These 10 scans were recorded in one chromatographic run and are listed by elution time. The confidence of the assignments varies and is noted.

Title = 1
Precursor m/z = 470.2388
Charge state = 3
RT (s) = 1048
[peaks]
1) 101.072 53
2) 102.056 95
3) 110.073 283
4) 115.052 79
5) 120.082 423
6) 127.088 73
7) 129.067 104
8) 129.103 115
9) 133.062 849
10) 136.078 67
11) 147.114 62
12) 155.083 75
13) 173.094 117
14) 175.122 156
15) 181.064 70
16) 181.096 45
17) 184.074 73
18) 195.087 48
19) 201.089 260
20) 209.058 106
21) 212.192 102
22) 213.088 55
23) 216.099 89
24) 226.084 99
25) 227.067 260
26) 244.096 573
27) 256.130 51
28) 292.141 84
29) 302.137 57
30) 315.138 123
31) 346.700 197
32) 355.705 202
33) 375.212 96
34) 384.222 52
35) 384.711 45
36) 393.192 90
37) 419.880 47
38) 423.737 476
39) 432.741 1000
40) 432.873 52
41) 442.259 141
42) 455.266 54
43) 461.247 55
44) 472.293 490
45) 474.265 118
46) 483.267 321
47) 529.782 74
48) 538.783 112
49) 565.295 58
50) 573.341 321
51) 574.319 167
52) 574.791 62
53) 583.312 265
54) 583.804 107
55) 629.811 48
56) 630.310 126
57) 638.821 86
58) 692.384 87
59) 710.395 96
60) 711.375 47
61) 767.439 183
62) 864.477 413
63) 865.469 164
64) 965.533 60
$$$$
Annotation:
y1 +R 175.122
y4 +PSL 472.293
y5 +T 573.341
y6 +H 710.395
y6(2+) 355.705
y8 +PG 864.477
y8(2+) 432.741
y9 +T 965.533
y9(2+) 483.267
y11(2+) +AE 583.312
b2 +DQ 244.096
b3 +A 315.138
y4-17 455.266
y6-18 692.384
y6-18(2+) 346.700
y7-18(2+) 375.212
y8-18(2+) 423.737
y9-18(2+) 474.265
y10-18(2+) 538.783
y11-17(2+) 574.791
y12-17(2+) 638.821
b2-18 226.084
b2-17 227.067
a2 216.099
internal-PG-28 127.088
internal-PG 155.083
internal-AE-28 173.094
internal-AE 201.089
internal-TPG 256.130
internal-PGH 292.141
internal-AET 302.137
internal-TPGH 393.192
immonium Q 101.072
immonium E 102.056
immonium H 110.073
Sequence: DQAETPGHTPSLR
Reliability: 0.99

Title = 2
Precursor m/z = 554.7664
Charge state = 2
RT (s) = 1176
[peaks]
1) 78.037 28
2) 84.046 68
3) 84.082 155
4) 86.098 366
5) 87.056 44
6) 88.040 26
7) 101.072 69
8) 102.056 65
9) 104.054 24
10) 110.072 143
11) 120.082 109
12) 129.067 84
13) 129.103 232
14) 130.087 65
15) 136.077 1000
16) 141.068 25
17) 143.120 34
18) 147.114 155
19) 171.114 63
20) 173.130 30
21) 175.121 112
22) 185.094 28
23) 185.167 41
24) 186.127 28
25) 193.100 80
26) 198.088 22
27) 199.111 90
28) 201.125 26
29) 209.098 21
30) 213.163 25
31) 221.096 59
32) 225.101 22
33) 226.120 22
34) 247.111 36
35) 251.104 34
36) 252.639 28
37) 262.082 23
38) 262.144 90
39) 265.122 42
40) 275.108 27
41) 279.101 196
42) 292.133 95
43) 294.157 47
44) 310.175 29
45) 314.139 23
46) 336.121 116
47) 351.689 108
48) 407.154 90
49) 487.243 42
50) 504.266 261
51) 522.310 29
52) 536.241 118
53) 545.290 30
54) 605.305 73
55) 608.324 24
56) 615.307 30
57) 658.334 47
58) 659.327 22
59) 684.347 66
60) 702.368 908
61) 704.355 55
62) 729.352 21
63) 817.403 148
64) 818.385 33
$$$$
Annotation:
y1 +R 175.121
y4 +PTM 504.266
y6 +PT 702.368
y6(2+) 351.689
y7 +D 817.403
b2 +AG 129.067
b3 +Y 292.133
y4-17 487.243
y5-18(2+) 294.157
a2 101.072
internal-PT-28 171.114
internal-GY-28 193.100
internal-PT 199.111
internal-GY 221.096
internal-YD-28 251.104
internal-YD 279.101
internal-DPT 314.139
internal-GYD 336.121
immonium D 88.040
immonium M 104.054
immonium Y 136.077
Sequence: AGYDPTPTMR
Reliability: 0.99

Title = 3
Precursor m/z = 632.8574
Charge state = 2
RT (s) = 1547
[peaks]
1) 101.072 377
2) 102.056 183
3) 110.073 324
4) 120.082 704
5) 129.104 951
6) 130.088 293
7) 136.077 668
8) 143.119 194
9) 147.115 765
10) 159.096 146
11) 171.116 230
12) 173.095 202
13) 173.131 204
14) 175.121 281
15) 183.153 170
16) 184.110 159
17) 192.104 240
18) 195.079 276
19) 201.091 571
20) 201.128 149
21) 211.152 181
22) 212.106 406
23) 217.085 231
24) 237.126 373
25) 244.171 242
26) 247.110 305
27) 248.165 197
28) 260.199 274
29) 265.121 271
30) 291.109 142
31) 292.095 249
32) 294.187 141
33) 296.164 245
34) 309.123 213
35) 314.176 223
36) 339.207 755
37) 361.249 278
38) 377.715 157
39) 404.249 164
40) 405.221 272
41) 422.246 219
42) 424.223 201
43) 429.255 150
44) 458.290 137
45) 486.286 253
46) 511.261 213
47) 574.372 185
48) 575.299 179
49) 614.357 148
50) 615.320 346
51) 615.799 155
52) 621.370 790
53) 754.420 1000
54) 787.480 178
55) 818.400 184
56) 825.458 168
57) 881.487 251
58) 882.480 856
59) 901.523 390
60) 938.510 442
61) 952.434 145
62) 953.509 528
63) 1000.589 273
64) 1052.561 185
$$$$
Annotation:
y1 +K 147.115
y2 +T 248.165
y3 +I 361.249
y7 787.480
y8 +N 901.523
y9 +V 1000.589
b2 +YT 265.121
y1-18 129.104
y1-17 130.088
b2-18 247.110
a2 237.126
immonium Y 136.077
Sequence: YTVNNVNVITK
Reliability: 0.99

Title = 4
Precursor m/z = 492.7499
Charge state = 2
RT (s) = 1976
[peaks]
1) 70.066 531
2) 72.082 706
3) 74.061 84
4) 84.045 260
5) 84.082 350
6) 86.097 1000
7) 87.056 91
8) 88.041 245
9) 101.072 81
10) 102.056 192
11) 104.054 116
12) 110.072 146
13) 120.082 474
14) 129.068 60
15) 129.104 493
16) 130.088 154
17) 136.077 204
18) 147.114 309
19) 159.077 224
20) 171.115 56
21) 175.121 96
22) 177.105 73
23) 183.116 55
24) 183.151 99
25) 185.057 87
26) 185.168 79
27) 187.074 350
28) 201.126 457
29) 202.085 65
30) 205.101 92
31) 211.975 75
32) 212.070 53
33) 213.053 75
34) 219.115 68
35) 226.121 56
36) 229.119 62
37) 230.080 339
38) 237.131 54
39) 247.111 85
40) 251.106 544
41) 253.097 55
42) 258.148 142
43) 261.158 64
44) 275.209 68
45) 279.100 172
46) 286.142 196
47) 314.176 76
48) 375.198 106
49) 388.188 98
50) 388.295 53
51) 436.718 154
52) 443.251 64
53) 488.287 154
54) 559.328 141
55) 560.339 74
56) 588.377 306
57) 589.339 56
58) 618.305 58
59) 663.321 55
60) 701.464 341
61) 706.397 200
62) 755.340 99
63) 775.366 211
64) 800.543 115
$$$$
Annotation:
y1 +K 147.114
y2 +N 261.158
y4 +GG 375.198
y5 +L 488.287
y6 +A 559.328
y7 +F 706.397
b2 +DY 279.100
y1-18 129.104
y1-17 130.088
a1 88.041
a2 251.106
immonium K-17 84.082
immonium L/I 86.097
immonium N 87.056
immonium F 120.082
immonium Y 136.077
Sequence: DYFALGGNK
Reliability: 0.90

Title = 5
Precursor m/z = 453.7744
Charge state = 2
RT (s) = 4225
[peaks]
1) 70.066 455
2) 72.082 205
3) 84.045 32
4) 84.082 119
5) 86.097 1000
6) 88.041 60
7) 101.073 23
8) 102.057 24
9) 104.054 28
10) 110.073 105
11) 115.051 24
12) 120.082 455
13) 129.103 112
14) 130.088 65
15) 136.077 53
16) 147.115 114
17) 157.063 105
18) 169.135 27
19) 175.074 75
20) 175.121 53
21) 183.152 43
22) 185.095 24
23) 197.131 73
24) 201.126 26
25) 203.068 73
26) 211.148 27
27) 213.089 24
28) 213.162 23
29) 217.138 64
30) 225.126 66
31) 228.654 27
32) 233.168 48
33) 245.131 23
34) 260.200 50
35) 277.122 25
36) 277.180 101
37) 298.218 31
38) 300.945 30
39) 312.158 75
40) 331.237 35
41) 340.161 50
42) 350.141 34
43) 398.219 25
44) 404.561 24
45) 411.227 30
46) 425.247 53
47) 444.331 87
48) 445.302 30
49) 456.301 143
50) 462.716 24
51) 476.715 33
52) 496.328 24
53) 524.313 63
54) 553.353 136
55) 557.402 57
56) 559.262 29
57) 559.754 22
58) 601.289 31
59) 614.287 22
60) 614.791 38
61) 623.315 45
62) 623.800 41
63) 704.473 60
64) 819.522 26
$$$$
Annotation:
y1 +K 147.115
y2 +L 260.200
y3 +A 331.237
y4 +L 444.331
y5 +I 557.402
y6 +F 704.473
y7 +D 819.522
b2 +SD 203.068
b3 +F 350.141
y1-18 129.103
y1-17 130.088
a2 175.074
internal-ILA 298.218
immonium K-17 84.082
immonium L/I 86.097
immonium D 88.041
immonium F 120.082
Sequence: SDFILALK
Reliability: 0.55
Lower-ranked matches: other - 0.45

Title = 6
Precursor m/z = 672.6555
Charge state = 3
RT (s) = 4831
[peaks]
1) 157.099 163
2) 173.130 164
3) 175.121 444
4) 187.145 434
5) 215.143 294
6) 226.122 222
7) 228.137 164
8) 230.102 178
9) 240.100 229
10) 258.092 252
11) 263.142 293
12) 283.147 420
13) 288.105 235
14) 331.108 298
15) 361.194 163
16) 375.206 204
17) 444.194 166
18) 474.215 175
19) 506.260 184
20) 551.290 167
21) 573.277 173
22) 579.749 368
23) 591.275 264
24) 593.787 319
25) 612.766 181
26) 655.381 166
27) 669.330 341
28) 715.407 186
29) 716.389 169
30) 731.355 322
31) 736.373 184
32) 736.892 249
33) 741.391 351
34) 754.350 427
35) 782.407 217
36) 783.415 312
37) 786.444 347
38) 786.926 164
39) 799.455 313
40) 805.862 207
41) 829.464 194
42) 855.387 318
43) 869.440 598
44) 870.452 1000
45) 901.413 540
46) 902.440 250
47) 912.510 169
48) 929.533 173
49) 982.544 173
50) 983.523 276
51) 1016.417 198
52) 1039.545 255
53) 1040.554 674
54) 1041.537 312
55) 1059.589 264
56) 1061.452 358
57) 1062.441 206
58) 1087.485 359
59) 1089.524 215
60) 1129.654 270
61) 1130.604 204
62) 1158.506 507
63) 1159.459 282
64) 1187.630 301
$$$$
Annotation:
y1 +R 175.121
y3 +AE 375.206
y5 +TD 591.275
y6 +Y 754.350
y7 +F 901.413
y8 +C(cam) 1061.452
y9 +P 1158.506
y9(2+) 579.749
b4 474.215
b5 +V 573.277
Sequence: VVDC(cam)VVSVPC(cam)FYTDAER
Reliability: 0.90

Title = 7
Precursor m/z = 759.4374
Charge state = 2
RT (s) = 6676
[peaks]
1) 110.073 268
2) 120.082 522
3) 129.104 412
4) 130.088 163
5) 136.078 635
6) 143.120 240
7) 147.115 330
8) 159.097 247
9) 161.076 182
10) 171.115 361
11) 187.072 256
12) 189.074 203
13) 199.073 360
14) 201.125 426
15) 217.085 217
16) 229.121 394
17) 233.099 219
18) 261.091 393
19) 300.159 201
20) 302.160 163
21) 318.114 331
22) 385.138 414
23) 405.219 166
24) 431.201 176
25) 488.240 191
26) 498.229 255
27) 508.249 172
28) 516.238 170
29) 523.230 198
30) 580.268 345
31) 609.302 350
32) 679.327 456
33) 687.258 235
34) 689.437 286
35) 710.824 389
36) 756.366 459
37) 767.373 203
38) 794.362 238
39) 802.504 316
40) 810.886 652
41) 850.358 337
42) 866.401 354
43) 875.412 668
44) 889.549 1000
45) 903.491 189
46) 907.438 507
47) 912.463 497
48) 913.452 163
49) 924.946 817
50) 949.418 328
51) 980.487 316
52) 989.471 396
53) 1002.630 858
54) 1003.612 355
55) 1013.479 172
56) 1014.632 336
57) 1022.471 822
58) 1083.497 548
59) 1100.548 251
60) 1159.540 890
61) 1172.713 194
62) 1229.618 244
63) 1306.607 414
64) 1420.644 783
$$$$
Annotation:
y1 +K 147.115
y6 689.437
y7 +L 802.504
y8 +S 889.549
y9 +L 1002.630
b2 +ES 217.085
b5 +EGL 516.238
y1-18 129.104
y1-17 130.088
b2-18 199.073
b4-18 385.138
b5-18 498.229
a5 488.240
Sequence: ESEGLLSLTTQLVK
Reliability: 0.90

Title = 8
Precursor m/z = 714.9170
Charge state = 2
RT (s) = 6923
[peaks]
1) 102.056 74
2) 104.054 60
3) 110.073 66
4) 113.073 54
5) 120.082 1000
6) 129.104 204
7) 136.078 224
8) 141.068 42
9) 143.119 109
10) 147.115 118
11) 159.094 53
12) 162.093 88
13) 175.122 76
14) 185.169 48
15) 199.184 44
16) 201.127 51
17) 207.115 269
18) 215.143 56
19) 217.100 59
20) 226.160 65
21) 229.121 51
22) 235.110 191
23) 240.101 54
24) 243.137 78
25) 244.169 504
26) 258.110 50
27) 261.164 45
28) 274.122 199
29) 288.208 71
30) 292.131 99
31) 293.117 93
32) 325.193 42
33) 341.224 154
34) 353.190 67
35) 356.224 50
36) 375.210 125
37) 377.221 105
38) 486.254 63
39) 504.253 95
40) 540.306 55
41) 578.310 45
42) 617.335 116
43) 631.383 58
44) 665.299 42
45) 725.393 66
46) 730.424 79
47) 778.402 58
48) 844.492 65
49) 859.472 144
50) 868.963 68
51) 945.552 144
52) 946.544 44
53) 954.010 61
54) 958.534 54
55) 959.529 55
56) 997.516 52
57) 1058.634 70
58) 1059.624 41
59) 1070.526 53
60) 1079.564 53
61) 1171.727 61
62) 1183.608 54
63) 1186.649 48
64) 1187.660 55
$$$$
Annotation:
y1 +R 175.122
y2 +L 288.208
y5 +LET 631.383
y7 +NV 844.492
y8 +T 945.552
y9 +L 1058.634
y10 +L 1171.727
b2 +EQ 258.110
b2-18 240.101
b3-18 353.190
a1 102.056
Sequence: EQLLTNVLETLR
Reliability: 0.90

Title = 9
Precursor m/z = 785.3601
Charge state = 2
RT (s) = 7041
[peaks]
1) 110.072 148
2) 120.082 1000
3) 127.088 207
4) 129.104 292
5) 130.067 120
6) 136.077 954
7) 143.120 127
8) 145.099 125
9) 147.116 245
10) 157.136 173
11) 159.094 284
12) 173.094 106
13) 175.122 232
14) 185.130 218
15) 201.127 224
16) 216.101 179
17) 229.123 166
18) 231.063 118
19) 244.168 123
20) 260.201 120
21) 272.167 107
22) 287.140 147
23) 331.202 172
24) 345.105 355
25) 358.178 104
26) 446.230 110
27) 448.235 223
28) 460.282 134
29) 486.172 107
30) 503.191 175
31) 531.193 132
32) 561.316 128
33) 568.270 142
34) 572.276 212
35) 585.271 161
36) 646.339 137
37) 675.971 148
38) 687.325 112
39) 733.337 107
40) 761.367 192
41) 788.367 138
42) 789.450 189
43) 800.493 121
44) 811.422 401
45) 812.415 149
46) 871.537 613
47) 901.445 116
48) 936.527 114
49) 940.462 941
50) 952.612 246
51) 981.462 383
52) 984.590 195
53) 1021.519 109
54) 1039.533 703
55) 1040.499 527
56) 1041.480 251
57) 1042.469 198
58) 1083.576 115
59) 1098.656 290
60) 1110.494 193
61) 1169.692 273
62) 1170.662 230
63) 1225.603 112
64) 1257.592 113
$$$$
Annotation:
y1 +R 175.122
y3 +SW 448.235
y4 +L 561.316
y6 +SY 811.422
y7 +E 940.462
y8 +V 1039.533
y9 +W 1225.603
b2 +DD 231.063
b3 +N 345.105
b4 +W 531.193
y8-18 1021.519
a4 503.191
immonium Y 136.077
immonium W 159.094
Sequence: DDNWVESYLSWR
Reliability: 0.99

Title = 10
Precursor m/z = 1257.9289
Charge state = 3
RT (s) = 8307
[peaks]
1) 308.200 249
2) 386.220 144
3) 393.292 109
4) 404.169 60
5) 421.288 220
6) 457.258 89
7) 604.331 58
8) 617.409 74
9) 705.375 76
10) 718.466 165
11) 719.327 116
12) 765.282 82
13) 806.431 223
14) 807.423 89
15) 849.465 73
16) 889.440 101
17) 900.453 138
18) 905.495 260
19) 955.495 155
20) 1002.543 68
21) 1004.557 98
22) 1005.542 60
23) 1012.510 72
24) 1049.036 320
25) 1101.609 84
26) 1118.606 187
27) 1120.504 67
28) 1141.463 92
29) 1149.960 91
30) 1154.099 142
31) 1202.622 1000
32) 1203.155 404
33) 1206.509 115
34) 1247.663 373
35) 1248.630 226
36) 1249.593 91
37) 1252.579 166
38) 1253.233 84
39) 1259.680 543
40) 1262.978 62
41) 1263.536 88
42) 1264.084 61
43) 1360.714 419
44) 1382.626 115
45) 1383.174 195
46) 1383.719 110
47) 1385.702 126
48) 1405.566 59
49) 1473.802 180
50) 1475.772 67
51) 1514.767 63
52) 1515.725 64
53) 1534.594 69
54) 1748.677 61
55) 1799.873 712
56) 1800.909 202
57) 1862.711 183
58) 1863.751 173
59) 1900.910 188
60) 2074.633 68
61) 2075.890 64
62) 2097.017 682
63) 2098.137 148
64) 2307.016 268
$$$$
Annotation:
y3 +PNR 386.220
y4 +A 457.258
y5 +F 604.331
y6 +T 705.375
y7 +T 806.431
y8 +V 905.495
y9 +V 1004.557
y10 +N 1118.606
y11 +E 1247.663
y12 +I 1360.714
y13 +L 1473.802
y15(2+) +SH 849.465
y17(2+) +PD 955.495
y18(2+) +N 1012.510
b3 +C(pyrocam)FI 404.169
b6 +C(cam)NS 765.282
b11 1405.566
b12 +E 1534.594
b14 +TL 1748.677
b15 +N 1862.711
b19(2+) 1149.960
b20(2+) +L 1206.509
b19-17(2+) 1141.463
Sequence: C(pyrocam)FIC(cam)NSQDPYHETLNPDSHLIENVVTTFAPNR
Reliability: 0.70
Lower-ranked matches: other - 0.30

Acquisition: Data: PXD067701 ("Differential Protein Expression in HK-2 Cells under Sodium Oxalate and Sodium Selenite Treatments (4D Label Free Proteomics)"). The sample was obtained from Homo sapiens. Conditions of this sample: strain: HK-2; material: cells. Enzyme: trypsin. Fragmentation by HCD; spectra measured on Q Exactive.